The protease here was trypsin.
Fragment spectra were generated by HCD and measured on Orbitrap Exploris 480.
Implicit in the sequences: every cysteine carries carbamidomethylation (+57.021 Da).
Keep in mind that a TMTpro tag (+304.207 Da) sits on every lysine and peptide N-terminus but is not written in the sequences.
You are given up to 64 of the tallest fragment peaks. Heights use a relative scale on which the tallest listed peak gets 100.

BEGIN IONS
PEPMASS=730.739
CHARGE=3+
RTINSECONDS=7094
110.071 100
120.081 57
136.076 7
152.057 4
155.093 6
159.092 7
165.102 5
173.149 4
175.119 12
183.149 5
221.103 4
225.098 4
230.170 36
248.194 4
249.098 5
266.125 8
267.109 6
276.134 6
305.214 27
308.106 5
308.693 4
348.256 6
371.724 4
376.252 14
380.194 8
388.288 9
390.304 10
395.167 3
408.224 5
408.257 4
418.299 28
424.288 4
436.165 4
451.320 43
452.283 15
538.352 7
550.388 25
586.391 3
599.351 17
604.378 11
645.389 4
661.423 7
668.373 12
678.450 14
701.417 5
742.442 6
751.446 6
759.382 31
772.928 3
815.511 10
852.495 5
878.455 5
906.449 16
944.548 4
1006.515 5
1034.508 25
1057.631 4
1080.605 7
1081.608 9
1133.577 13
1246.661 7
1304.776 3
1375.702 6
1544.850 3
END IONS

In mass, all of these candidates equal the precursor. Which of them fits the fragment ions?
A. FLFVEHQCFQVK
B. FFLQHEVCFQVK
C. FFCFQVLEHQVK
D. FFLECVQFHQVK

The peptide is FFCFQVLEHQVK (C). Matched b and y ions stand at 4 for A, 5 for B, 15 for C and 8 for D.

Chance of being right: 99%
Peaks accounted for:
m/z 451.320: y1
m/z 550.388: y2
m/z 678.450: y3
m/z 815.511: y4
m/z 408.257: y4 2+
m/z 944.548: y5
m/z 1057.631: y6
m/z 452.283: b1
m/z 599.351: b2
m/z 759.382: b3
m/z 906.449: b4
m/z 1034.508: b5
m/z 1133.577: b6
m/z 1246.661: b7
m/z 1375.702: b8
m/z 661.423: y3-NH3
m/z 424.288: a1
m/z 878.455: a4
m/z 1006.515: a5
m/z 249.098: int. EH-H2O
m/z 266.125: int. HQ
m/z 267.109: int. EH
m/z 276.134: int. FQ
m/z 308.106: int. FC
m/z 380.194: int. LEH
m/z 395.167: int. EHQ
m/z 436.165: int. CFQ
m/z 110.071: Imm-H
m/z 120.081: Imm-F
m/z 305.214: whole tag
Apparently also in the isolation window: LWFTLDHPPKDWAYSK (4+, m/z 729.91): y2 538.352, b2 604.378, y3 701.417, b3 751.446, b4 852.495, b6 1080.605